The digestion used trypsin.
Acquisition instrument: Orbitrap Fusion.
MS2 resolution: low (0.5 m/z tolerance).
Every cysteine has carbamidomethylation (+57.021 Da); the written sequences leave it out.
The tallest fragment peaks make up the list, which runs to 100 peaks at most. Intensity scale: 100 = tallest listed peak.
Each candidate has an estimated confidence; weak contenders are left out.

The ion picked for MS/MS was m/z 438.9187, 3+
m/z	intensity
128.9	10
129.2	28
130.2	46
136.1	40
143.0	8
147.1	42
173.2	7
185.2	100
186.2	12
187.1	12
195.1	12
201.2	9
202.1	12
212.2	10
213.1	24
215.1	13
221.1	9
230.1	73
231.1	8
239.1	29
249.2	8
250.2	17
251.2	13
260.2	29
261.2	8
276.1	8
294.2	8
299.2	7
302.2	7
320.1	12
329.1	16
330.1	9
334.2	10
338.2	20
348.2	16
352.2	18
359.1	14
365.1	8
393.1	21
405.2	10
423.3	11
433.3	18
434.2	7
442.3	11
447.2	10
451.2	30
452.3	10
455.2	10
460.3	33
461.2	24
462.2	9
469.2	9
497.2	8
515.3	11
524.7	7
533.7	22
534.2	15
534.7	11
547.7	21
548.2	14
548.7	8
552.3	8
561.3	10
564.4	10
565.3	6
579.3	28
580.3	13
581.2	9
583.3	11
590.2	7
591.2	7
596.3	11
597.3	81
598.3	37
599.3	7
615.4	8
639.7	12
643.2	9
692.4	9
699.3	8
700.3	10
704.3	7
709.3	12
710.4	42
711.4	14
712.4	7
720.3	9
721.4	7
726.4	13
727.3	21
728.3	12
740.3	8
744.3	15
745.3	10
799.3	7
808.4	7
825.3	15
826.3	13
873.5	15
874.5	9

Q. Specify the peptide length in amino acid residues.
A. It contains 11 residues.

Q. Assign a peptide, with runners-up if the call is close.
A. LVDNYIHTVLK (0.99)

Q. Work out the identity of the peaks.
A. immonium Y (136.1) | y1+ (147.1) | a2+ (185.2) | b2-H2O+ (195.1) | b2+ (213.1) | y2+ (260.2) | b5-H2O++ (294.2) | y5++ (299.2) | y3+ (359.1) | b4+ or y4-H2O+ (442.3) | y4+ (460.3) | y9++ (552.3) | y5+ (597.3) | y5+ iso1 (598.3) | y6+ (710.4) | y6+ iso1 (711.4) | y7+ (873.5) | y7+ iso1 (874.5)